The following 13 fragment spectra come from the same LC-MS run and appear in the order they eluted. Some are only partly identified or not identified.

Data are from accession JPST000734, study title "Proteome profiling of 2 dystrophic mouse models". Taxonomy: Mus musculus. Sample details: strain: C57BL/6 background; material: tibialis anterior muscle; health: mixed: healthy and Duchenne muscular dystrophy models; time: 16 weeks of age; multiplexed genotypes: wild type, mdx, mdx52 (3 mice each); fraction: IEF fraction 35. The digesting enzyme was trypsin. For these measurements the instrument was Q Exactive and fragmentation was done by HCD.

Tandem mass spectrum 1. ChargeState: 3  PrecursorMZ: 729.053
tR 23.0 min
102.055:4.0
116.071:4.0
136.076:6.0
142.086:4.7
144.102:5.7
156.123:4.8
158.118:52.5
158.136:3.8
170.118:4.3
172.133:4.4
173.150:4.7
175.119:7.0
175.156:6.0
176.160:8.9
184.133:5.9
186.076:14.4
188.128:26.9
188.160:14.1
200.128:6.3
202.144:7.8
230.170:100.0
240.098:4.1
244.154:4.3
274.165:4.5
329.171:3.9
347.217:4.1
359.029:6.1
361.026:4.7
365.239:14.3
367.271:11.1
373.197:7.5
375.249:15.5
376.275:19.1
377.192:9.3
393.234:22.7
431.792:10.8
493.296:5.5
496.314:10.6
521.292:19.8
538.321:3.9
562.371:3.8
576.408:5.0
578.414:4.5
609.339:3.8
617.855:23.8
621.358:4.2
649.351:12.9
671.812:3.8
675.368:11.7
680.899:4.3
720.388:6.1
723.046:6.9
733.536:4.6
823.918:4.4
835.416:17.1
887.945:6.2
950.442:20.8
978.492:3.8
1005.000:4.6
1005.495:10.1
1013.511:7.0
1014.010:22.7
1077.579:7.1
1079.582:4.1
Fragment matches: 230.17 -> cleaved tag | 617.86 -> y6++ | 376.28 -> y1 | 367.27 -> y2++ | 431.79 -> y3++ | 496.31 -> y4++ | 723.05 -> prec-H2O+++ | 733.54 -> y2 | 102.06 -> E immonium | 609.34 -> y6-NH3++
Putative peptide: (tmt)-C(cam)MLEGMNEEEK(tmt)K(tmt)
Certainty: 30%
Measured neutral mass: 2184.137 Da

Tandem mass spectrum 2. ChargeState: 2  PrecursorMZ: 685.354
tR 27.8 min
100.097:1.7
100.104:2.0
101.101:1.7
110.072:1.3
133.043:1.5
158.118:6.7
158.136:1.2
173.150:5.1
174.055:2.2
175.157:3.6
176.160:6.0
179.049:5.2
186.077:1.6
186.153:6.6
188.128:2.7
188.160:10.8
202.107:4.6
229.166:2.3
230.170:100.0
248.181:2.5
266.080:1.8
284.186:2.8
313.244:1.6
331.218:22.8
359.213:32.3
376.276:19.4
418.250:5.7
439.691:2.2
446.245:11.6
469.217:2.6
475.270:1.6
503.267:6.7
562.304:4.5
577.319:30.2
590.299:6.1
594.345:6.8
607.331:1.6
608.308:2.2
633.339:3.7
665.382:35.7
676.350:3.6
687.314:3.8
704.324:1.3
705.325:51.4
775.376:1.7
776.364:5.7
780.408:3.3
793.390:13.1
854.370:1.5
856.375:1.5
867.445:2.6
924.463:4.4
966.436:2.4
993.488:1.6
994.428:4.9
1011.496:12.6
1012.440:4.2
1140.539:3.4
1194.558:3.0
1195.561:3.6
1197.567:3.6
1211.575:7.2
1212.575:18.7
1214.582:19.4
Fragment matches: 230.17 -> cleaved tag | 705.33 -> b5 | 665.38 -> y3 | 359.21 -> b1 | 577.32 -> y2-NH3 | 331.22 -> a1 | 376.28 -> y1 | 1011.50 -> y7 | 446.25 -> b2 | 594.35 -> y2 | 503.27 -> b3 | 590.30 -> b4 | 418.25 -> a2 | 776.36 -> b6 | 994.43 -> b7 | 562.30 -> a4 | 924.46 -> y6 | 687.31 -> b5-H2O | 676.35 -> prec-H2O++ | 780.41 -> y4 | 867.45 -> y5 | 966.44 -> a7 | 993.49 -> y7-H2O | 475.27 -> a3
Putative peptide: (tmt)-ESGSDAW(diox)K(tmt)
Certainty: 90%
Chemical formula: C53[13C]8H94N12[15N]2O21
Backbone bonds with an ion: 7 of 7
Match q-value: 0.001
Source protein: Alpha-aminoadipic semialdehyde dehydrogenase (Aldh7a1, Q9DBF1)
Organism: Mus musculus
Measured neutral mass: 1368.693 Da

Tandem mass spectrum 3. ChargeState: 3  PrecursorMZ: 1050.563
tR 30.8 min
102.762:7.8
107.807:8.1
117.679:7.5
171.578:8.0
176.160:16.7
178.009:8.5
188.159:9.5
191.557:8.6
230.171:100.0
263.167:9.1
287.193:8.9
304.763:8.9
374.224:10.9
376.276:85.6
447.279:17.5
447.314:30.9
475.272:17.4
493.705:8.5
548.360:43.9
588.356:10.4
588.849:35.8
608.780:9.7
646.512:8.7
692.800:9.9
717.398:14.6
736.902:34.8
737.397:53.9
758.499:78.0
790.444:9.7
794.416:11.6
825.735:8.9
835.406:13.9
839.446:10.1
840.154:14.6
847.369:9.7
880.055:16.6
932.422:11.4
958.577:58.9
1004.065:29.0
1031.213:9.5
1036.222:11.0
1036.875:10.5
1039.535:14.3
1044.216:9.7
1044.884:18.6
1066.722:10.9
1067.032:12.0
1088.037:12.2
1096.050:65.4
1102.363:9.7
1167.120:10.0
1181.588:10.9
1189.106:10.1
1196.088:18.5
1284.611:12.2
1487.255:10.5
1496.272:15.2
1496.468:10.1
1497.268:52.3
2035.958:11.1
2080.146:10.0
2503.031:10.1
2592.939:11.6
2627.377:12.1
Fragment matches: 230.17 -> cleaved tag | 376.28 -> y1 | 758.50 -> y5 | 1096.05 -> b15++ | 958.58 -> y7 | 737.40 -> y11++ isotope | 548.36 -> y3 | 736.90 -> y11++ | 447.31 -> y2 | 1196.09 -> b17++ | 447.28 -> a3 | 475.27 -> b3 | 717.40 -> b5 | 794.42 -> y12++ | 374.22 -> b2 | 588.36 -> b4 | 1044.22 -> prec-H2O+++ | 287.19 -> b1
Putative peptide: (tmt)-GSTIETEQK(tmt)EDRNEDAEPITAK(tmt) selected as M+1
Certainty: 99%
Chemical formula: C124[13C]12H225N32[15N]3O49
Backbone bonds with an ion: 12 of 21
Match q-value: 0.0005
Source protein: Protein enabled homolog (Enah, Q03173)
Organism: Mus musculus
Measured neutral mass: 3148.667 Da (M+1 peak)

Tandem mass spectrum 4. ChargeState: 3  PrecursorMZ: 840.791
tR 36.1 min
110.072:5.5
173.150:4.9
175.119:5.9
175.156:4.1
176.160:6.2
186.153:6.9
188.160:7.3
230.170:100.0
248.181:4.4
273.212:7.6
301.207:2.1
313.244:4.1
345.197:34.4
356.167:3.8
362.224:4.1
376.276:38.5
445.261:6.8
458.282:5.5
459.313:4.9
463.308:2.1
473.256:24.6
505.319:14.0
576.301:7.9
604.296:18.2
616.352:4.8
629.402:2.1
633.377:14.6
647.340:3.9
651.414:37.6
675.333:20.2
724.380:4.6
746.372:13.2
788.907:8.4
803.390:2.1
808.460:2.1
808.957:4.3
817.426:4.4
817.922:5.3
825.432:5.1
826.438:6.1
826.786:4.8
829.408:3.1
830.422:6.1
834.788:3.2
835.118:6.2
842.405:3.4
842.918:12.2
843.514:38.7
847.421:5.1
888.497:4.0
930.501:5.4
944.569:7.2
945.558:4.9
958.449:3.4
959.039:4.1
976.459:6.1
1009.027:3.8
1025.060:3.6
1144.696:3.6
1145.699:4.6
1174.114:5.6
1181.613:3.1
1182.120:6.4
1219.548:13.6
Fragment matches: 230.17 -> cleaved tag | 843.51 -> y5 | 376.28 -> y1 | 651.41 -> y7++ | 345.20 -> b1 | 473.26 -> b2 | 675.33 -> b4 | 604.30 -> b3 | 633.38 -> y3 | 505.32 -> y2 | 1219.55 -> b9 | 746.37 -> b5 | 788.91 -> b10++ | 576.30 -> a3 | 944.57 -> y6 | 445.26 -> a2 | 835.12 -> prec-NH3+++ | 830.42 -> b11-H2O++ | 976.46 -> b7 | 847.42 -> b6 | 459.31 -> internal K(tmt)T | 616.35 -> y3-NH3 | 959.04 -> y13++ | 647.34 -> a4 | 958.45 -> b7-H2O | 834.79 -> prec-H2O+++ | 829.41 -> b6-H2O
Putative peptide: (tmt)-DQMAATEQDK(tmt)TPLQQ(deam)K(tmt)
Certainty: 99%
Chemical formula: C99[13C]12H185N24[15N]3O36S
Backbone bonds with an ion: 13 of 15
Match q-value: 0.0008
Source protein: Sarcoplasmic/endoplasmic reticulum calcium ATPase 1 (Atp2a1, Q8R429)
Organism: Mus musculus
Measured neutral mass: 2519.351 Da

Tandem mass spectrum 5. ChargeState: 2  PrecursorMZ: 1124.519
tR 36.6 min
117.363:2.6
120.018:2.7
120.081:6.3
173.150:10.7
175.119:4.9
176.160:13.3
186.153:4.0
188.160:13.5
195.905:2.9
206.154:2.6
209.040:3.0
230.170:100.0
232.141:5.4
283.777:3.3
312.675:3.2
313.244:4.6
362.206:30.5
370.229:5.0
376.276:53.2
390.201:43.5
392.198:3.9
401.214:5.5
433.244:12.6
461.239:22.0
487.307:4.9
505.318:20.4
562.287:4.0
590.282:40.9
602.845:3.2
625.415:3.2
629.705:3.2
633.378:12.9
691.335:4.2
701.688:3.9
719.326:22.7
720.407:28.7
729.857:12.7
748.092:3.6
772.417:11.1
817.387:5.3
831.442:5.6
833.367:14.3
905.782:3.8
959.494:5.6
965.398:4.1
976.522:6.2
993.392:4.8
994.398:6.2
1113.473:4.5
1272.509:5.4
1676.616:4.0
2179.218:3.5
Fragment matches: 230.17 -> cleaved tag | 376.28 -> y1 | 390.20 -> b1 | 590.28 -> b3 | 362.21 -> a1 | 720.41 -> y4 | 719.33 -> b4 | 461.24 -> b2 | 505.32 -> y2 | 833.37 -> b5 | 633.38 -> y3 | 433.24 -> a2 | 120.08 -> F immonium | 994.40 -> b6 isotope | 976.52 -> y6 | 959.49 -> y6-NH3 | 831.44 -> y5-NH3 | 487.31 -> y2-H2O | 993.39 -> b6 | 965.40 -> a6 | 562.29 -> a3
Putative peptide: (tmt)-C(cam)AEENC(cam)FMQQSQEK(tmt) selected as M+1
Certainty: 99%
Chemical formula: C86[13C]8H149N23[15N]2O32S3
Backbone bonds with an ion: 11 of 13
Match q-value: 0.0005
Source protein: Complement C3 (C3, P01027)
Organism: Mus musculus
Measured neutral mass: 2247.023 Da (M+1 peak)

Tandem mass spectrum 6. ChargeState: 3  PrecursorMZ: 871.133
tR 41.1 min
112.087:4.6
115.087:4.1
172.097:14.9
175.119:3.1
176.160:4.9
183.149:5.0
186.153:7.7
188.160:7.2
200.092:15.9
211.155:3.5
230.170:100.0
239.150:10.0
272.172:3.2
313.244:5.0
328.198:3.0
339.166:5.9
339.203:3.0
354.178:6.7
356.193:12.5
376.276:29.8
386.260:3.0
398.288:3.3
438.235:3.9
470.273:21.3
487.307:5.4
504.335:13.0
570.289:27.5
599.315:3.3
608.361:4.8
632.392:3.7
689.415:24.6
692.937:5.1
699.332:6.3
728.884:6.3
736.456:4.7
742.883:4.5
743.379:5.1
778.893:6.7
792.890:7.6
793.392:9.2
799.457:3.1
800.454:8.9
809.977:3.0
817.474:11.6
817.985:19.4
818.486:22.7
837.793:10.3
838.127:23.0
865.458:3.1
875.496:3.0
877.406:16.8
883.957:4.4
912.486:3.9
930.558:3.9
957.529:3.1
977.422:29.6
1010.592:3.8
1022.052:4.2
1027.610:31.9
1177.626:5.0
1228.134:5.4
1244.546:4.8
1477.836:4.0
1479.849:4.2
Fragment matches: 230.17 -> cleaved tag | 1027.61 -> y7 | 376.28 -> y1 | 689.42 -> y4 | 504.34 -> y2 | 817.47 -> y5 | 793.39 -> b10++ isotope | 800.45 -> y5-NH3 | 792.89 -> b10++ | 487.31 -> y2-NH3 | 112.09 -> R-NH3 immonium | 930.56 -> y6 | 1010.59 -> y7-NH3 | 632.39 -> y3 | 865.46 -> prec-NH3+++ | 339.20 -> internal PIQ
Putative peptide: (tmt)-VRVDEYDYSK(succ)PIQGQQK(tmt)
Certainty: 35%
Measured neutral mass: 2610.377 Da

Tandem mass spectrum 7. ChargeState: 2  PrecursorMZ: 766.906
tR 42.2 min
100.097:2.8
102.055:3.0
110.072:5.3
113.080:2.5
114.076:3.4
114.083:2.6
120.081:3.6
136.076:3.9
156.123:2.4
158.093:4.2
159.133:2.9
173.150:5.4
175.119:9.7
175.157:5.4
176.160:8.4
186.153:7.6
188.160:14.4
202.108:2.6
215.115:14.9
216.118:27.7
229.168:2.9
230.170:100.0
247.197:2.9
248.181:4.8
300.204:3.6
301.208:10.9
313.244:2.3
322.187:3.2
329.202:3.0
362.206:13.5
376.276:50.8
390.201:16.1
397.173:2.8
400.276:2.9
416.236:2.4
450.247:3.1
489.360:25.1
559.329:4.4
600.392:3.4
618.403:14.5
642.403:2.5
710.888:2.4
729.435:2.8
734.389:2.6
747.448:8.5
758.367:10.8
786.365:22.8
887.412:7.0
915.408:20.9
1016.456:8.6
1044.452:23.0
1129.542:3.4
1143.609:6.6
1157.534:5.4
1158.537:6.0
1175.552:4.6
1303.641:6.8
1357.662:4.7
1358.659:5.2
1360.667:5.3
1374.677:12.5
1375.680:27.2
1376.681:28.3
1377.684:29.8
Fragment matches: 230.17 -> cleaved tag | 376.28 -> y1 | 489.36 -> y2 | 1044.45 -> b7 | 786.37 -> b5 | 915.41 -> b6 | 390.20 -> b1 | 618.40 -> y3 | 362.21 -> a1 | 758.37 -> a5 | 1016.46 -> a7 | 747.45 -> y4 | 887.41 -> a6 | 1143.61 -> y8 | 1158.54 -> b8 isotope | 1157.53 -> b8 | 600.39 -> y3-H2O | 1129.54 -> a8 | 102.06 -> E immonium | 397.17 -> internal GD(-h2o)LE | 729.44 -> y4-H2O
Putative peptide: (tmt)-C(cam)GD(-h2o)LEEELK(tmt)
Certainty: 75%
Competing matches: (tmt)-C(cam)GDLE(-h2o)EELK(tmt) (10%)
Positional isomers that this scan does not fully resolve.
Measured neutral mass: 1531.797 Da

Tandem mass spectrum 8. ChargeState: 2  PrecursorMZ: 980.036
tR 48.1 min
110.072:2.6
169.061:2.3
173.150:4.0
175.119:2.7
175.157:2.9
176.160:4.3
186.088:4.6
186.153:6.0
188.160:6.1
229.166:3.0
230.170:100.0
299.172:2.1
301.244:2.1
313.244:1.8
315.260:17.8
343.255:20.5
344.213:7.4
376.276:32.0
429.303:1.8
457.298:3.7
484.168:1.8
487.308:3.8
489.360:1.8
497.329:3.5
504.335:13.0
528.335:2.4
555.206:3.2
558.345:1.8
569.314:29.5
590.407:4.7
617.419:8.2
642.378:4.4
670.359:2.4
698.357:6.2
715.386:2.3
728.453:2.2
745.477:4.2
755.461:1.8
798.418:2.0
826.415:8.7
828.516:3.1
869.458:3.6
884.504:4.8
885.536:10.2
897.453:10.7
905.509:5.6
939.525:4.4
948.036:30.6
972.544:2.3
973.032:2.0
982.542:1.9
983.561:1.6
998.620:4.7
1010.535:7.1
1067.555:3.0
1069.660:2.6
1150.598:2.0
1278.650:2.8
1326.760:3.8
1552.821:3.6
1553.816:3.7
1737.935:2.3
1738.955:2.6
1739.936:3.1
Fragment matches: 230.17 -> cleaved tag | 376.28 -> y1 | 948.04 -> prec-CH4SO++ | 569.31 -> b3 | 343.26 -> b1 | 315.26 -> a1 | 504.34 -> y2 | 897.45 -> b6 | 885.54 -> y6-CH4SO | 826.42 -> b5 | 617.42 -> y3 | 1010.54 -> b7 | 698.36 -> b4 | 998.62 -> y7-CH4SO | 745.48 -> y4 | 1326.76 -> y10-CH4SO | 487.31 -> y2-NH3 | 1553.82 -> y12-CH4SO isotope | 869.46 -> a6 | 1552.82 -> y12-CH4SO | 828.52 -> y5-CH4SO | 1067.56 -> b8 | 1278.65 -> b10-CH4SO | 1069.66 -> y8-CH4SO | 670.36 -> a4 | 728.45 -> y4-NH3 | 798.42 -> a5 | 1150.60 -> b9-CH4SO | 982.54 -> a7 | 484.17 -> internal ED(-h2o)EQ
Putative peptide: (tmt)-IED(-h2o)EQALGM(ox)QLQK(tmt)
Certainty: 75%
Competing matches: (tmt)-IE(-h2o)DEQALGM(ox)QLQK(tmt) (15%)
Positional isomers that this scan does not fully resolve.
Measured neutral mass: 1958.057 Da

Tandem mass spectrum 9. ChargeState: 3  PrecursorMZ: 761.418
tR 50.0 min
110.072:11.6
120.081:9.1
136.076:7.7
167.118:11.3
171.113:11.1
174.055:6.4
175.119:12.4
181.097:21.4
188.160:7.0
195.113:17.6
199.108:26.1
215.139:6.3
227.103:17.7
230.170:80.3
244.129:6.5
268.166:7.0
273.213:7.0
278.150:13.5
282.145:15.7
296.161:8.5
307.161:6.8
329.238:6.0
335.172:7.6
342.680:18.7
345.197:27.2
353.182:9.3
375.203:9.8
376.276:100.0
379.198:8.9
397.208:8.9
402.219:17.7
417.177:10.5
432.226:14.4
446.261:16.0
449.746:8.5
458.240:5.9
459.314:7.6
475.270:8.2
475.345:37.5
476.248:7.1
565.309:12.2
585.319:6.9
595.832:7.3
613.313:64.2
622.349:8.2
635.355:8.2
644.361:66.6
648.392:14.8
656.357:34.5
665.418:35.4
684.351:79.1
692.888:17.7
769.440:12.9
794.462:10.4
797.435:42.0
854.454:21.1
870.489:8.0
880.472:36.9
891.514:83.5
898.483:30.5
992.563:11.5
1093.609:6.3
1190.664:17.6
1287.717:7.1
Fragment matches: 376.28 -> y1 | 891.51 -> y5 | 230.17 -> cleaved tag | 684.35 -> b5 | 644.36 -> y9++ | 613.31 -> b4 | 797.44 -> b6 | 475.35 -> y2 | 880.47 -> b7-H2O | 665.42 -> y3 | 656.36 -> a5 | 898.48 -> b7 | 345.20 -> b1 | 199.11 -> internal TP | 181.10 -> internal TP-H2O | 402.22 -> b2 | 692.89 -> y10++ | 227.10 -> internal PE | 195.11 -> internal PP | 1190.66 -> y8 | 446.26 -> y5++ | 648.39 -> y3-NH3 | 278.15 -> internal TPP-H2O | 769.44 -> a6 | 992.56 -> y6 | 167.12 -> internal PP-CO | 171.11 -> internal TP-CO | 417.18 -> internal PEW(kyn) | 794.46 -> y4 | 397.21 -> internal PPTT | 296.16 -> internal TPP | 635.36 -> y9-H2O++ | 870.49 -> a7 | 595.83 -> y8++ | 1287.72 -> y9 | 585.32 -> a4 | 215.14 -> internal LT | 1093.61 -> y7
Putative peptide: (tmt)-DGPNALTPPPTTPEW(kyn)VK(tmt)
Certainty: 90%
Chemical formula: C98[13C]8H166N22[15N]2O31
Backbone bonds with an ion: 15 of 16
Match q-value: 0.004
Measured neutral mass: 2281.232 Da

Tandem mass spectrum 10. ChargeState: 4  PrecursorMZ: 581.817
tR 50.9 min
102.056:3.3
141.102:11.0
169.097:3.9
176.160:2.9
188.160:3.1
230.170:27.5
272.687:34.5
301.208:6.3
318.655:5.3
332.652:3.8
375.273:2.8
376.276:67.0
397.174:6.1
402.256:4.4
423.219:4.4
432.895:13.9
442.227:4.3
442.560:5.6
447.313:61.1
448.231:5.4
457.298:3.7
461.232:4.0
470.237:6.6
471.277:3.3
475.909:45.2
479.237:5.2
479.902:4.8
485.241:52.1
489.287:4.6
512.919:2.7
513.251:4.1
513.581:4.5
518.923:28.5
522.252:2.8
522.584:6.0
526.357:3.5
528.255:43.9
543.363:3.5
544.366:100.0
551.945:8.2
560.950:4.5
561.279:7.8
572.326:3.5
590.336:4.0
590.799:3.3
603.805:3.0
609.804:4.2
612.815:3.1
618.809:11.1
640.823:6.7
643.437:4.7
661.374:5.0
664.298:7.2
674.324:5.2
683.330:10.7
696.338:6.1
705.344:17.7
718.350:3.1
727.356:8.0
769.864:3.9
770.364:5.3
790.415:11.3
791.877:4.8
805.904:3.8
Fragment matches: 544.37 -> y3 | 376.28 -> y1 | 447.31 -> y2 | 272.69 -> y3++ | 230.17 -> cleaved tag | 790.42 -> b6 | 141.10 -> internal PA-CO | 301.21 -> b1 | 661.37 -> b5 | 643.44 -> y4 | 489.29 -> b3 | 402.26 -> b2 | 590.34 -> b4 | 169.10 -> internal PA | 572.33 -> b4-H2O | 526.36 -> y3-H2O | 471.28 -> b3-H2O | 102.06 -> E immonium | 603.81 -> y9-NH3++
Putative peptide: (tmt)-ATSTAELVVQGEEVVPAK(tmt) and a calcium ion in place of two protons (+37.947 Da), position not fixed by the fragments
Certainty: 90%
Source protein: Titin (Ttn, A2ASS6)
Organism: Mus musculus
Measured neutral mass: 2323.239 Da

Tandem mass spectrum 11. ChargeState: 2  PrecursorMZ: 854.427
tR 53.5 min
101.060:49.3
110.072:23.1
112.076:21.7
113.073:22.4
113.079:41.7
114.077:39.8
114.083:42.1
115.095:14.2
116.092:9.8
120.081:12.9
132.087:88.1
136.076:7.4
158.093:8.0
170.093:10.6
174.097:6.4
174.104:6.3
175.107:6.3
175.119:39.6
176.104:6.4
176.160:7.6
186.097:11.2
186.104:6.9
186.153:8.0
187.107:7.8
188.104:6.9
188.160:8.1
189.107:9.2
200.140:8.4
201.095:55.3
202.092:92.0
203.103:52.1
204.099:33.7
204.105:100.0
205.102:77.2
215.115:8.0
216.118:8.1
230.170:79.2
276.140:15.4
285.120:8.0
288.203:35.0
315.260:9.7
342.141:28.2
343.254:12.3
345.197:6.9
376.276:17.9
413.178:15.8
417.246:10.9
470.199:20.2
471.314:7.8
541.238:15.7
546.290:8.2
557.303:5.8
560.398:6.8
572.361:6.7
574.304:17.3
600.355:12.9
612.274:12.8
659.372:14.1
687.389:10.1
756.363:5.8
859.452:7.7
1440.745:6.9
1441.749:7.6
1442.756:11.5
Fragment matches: none
Putative peptide: no reliable match
Measured neutral mass: 1706.839 Da

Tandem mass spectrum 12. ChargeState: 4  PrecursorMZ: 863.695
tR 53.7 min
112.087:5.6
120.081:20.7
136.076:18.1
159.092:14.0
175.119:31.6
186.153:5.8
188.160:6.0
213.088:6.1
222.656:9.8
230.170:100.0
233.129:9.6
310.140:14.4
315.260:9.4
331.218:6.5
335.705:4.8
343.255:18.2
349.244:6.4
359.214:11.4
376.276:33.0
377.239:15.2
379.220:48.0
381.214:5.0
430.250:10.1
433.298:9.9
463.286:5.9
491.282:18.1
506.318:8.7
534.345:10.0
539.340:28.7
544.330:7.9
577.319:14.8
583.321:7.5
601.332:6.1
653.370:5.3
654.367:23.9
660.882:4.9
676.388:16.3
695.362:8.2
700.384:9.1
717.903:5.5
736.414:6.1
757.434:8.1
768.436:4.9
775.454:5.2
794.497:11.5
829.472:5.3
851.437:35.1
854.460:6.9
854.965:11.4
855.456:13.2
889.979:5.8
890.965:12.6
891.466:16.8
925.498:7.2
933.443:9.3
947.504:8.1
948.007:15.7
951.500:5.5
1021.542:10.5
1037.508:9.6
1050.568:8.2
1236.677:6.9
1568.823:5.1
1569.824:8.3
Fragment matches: 230.17 -> cleaved tag | 379.22 -> y6++ | 851.44 -> b5 | 175.12 -> y1 | 654.37 -> y5-NH3 isotope | 120.08 -> F immonium | 343.26 -> b1 | 136.08 -> Y immonium | 891.47 -> b11++ isotope | 948.01 -> b12++ isotope | 159.09 -> W immonium | 890.97 -> b11++ | 222.66 -> y3++ | 1037.51 -> b6 | 315.26 -> a1 | 506.32 -> b2 | 757.43 -> y6 | 947.50 -> b12++ | 544.33 -> internal ADK(tmt) | 331.22 -> y2 | 736.41 -> b4 | 112.09 -> R-NH3 immonium | 653.37 -> y5-NH3 | 335.71 -> y5++
Putative peptide: (tmt)-LYTEDWEADK(tmt)ALFYPYNDSPELRR selected as M+2
Certainty: 98%
Chemical formula: C153[13C]8H235N35[15N]2O47
Backbone bonds with an ion: 12 of 23
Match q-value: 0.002
Measured neutral mass: 3450.751 Da (M+2 peak)

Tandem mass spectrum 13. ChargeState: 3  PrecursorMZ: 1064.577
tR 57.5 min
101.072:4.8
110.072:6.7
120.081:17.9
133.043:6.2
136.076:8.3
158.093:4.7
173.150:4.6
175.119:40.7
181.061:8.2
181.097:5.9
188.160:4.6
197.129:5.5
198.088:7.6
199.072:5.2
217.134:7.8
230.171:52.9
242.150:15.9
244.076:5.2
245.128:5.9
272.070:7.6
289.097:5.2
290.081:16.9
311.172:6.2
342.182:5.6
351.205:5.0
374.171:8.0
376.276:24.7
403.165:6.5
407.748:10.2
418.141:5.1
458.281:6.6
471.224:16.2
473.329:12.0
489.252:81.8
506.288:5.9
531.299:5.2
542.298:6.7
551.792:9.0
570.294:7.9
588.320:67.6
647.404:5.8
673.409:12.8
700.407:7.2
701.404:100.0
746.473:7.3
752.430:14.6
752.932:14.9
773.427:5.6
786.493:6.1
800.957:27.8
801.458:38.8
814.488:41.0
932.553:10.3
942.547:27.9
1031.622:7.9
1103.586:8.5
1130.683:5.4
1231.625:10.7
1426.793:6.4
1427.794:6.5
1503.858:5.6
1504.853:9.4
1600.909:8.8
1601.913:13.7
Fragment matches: 701.40 -> b5 | 489.25 -> b3 | 588.32 -> b4 | 230.17 -> cleaved tag | 814.49 -> b6 | 175.12 -> y1 | 801.46 -> y11++ isotope | 942.55 -> b7 | 800.96 -> y11++ | 120.08 -> F immonium | 290.08 -> internal C(cam)E | 471.22 -> internal PPFE | 242.15 -> internal LQ | 752.93 -> y10++ isotope | 752.43 -> y10++ | 1601.91 -> y11 isotope | 673.41 -> a5 | 1231.63 -> b9 | 932.55 -> y5 | 1504.85 -> y10 isotope | 1600.91 -> y11 | 374.17 -> internal PFE | 570.29 -> internal PPFEV | 1031.62 -> y6 | 217.13 -> internal PF-CO | 272.07 -> internal C(cam)E-H2O | 746.47 -> y4 | 403.17 -> internal C(cam)EI | 133.04 -> C(cam) immonium | 786.49 -> a6 | 245.13 -> internal PF | 647.40 -> y3 | 342.18 -> internal PPF | 1503.86 -> y10 | 1130.68 -> y7 | 289.10 -> internal QC(cam) | 418.14 -> internal QC(cam)E | 101.07 -> Q immonium | 158.09 -> y1-NH3
Putative peptide: (tmt)-GSDVILQC(cam)EISGTPPFEVVWVK(tmt)DR selected as M+2
Certainty: 99%
Chemical formula: C138[13C]8H231N33[15N]2O42S
Backbone bonds with an ion: 14 of 23
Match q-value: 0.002
Source protein: Titin (Ttn, A2ASS6)
Organism: Mus musculus
Measured neutral mass: 3190.709 Da (M+2 peak)